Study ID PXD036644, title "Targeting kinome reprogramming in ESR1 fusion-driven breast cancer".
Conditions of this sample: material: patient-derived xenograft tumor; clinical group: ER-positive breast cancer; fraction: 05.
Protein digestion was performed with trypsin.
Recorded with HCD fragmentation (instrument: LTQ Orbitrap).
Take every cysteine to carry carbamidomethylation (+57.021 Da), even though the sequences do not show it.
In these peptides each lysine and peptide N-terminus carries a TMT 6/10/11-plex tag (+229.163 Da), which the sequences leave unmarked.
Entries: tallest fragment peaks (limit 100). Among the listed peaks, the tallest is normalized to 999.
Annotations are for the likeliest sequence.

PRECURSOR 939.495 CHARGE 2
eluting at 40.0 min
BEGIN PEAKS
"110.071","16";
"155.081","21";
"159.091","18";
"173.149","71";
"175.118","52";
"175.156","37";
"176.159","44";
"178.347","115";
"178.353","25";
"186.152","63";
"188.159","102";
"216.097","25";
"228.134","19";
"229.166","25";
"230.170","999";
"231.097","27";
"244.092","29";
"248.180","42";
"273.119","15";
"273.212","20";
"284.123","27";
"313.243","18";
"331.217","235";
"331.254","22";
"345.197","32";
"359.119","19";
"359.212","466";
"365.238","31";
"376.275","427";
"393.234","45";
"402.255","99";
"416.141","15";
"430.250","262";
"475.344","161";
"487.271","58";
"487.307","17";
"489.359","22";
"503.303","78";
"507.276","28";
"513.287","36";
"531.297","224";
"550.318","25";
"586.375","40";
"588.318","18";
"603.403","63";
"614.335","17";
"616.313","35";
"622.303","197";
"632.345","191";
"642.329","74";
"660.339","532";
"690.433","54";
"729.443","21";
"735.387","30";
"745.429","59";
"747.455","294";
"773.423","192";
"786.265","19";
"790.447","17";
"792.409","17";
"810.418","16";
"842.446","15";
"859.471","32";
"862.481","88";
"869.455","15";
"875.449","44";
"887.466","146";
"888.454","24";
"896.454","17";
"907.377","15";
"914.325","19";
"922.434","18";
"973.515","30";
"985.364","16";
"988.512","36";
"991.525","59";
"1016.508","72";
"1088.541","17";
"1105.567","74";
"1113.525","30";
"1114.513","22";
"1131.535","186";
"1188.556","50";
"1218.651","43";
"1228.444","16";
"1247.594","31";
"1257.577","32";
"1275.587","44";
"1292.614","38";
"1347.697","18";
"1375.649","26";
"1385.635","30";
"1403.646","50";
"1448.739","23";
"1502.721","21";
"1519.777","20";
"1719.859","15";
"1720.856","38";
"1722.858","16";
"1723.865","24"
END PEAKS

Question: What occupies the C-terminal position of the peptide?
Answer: The residue is lysine (K).

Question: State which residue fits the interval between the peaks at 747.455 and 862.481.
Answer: Observed 115.026, residue mass 115.027, matched to aspartate (D).

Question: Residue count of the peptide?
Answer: 13 amino acid residues.

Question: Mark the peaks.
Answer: 376.275 y1 +K, 475.344 y2 +V, 603.403 y3 +Q, 690.433 y4 +S, 747.455 y5 +G, 862.481 y6 +D, 991.525 y7 +E, 1105.567 y8 +N, 1218.651 y9 +L, 1347.697 y10 +E, 1448.739 y11 +T, 1519.777 y12 +A, 359.212 b1 +E, 430.250 b2 +A, 531.297 b3 +T, 660.339 b4 +E, 773.423 b5 +L, 887.466 b6 +N, 1016.508 b7 +E, 1131.535 b8 +D, 1188.556 b9 +G, 1275.587 b10 +S, 1403.646 b11 +Q, 1502.721 b12 +V, 586.375 y3-NH3, 729.443 y5-H2O, 973.515 y7-H2O, 1088.541 y8-NH3, 513.287 b3-H2O, 642.329 b4-H2O, 869.455 b6-H2O, 1113.525 b8-H2O, 1114.513 b8-NH3, 1257.577 b10-H2O, 1385.635 b11-H2O, 331.217 a1, 402.255 a2, 503.303 a3, 632.345 a4, 745.429 a5, 859.471 a6, 988.512 a7, 1247.594 a10, 1375.649 a11, 216.097 internal SQ, 228.134 internal LN, 231.097 internal TE, 244.092 internal NE, 273.119 internal GSQ, 359.119 internal NED, 416.141 internal NEDG, 230.170 cleaved tag

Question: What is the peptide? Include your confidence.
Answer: EATELNEDGSQVK, secure